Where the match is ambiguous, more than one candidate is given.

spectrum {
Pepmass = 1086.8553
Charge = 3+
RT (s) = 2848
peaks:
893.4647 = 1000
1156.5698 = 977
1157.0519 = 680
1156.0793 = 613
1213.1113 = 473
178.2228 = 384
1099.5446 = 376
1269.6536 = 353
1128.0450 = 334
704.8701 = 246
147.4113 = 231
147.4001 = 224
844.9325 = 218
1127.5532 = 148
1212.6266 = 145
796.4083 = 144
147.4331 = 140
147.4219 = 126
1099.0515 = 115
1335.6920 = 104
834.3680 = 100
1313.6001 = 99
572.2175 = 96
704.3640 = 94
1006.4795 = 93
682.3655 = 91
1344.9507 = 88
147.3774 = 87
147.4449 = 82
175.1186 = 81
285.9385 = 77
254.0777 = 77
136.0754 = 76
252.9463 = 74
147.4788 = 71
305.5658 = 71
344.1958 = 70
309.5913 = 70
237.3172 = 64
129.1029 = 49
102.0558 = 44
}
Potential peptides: {"ETTEEMLLGGPGQ[Deamidated]EPPPSPSLDDYVRSISR": "85%"}
Formula: C139H220N36O52S | Monoisotopic mass: 3257.5398 Da | Mass error: +1.3 ppm | Neutral mass: 3257.544 Da
Peak labels:
- a1, 102.06
- Imm-Y, 136.08
- y1, 175.12
- b5-H2O, 572.22
- y12^2, 704.36
- y14^2, 796.41
- b7, 834.37
- y15^2, 844.93
- y16^2, 893.46
- y20^2, 1099.54
- y21^2, 1128.05
- y22^2, 1156.57
- y23^2, 1213.11
- y24^2, 1269.65

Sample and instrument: Sample conditions: run type: standard; material: synthetic tryptic peptide pool. Peptides were fragmented with HCD and the spectra were recorded on Orbitrap Fusion ETD. Origin: chemical peptide synthesis.